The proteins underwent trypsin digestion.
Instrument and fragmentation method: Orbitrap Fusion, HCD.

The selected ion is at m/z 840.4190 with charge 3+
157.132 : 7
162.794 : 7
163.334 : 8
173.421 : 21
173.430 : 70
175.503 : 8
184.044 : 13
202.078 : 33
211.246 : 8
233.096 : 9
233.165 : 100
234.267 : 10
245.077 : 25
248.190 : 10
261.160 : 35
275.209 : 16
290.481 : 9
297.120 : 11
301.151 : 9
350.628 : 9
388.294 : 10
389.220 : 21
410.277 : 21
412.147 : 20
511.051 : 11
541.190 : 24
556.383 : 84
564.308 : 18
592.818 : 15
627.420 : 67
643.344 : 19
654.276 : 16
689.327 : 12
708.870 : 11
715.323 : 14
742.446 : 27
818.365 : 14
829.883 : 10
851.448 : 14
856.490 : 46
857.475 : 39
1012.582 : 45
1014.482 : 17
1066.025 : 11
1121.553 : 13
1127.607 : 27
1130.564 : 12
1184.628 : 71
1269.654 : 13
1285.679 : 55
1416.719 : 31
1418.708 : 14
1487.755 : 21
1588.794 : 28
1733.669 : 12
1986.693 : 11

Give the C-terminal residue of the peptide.
Lysine [K].

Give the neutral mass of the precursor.
Multiplying (m/z − 1.00728) by 3 gives a neutral mass of 2518.235 Da.

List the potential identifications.
FLQGQDEITAMTGDGVNDAPALKK - 99%

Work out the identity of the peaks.
internal MT 233.096, a2 233.165, internal DE 245.077, b2 261.160, y2 275.209, y3 388.294, b3 389.220, internal PALK 410.277, y5 556.383, y11^2 564.308, y12^2 592.818, y6 627.420, y13^2 643.344, b6 689.327, y7 742.446, b7 818.365, y17^2 851.448, y8 856.490, y10 1012.582, y21^2 1066.025, y11 1127.607, y12 1184.628, y13 1285.679, y14 1416.719, y15 1487.755, y16 1588.794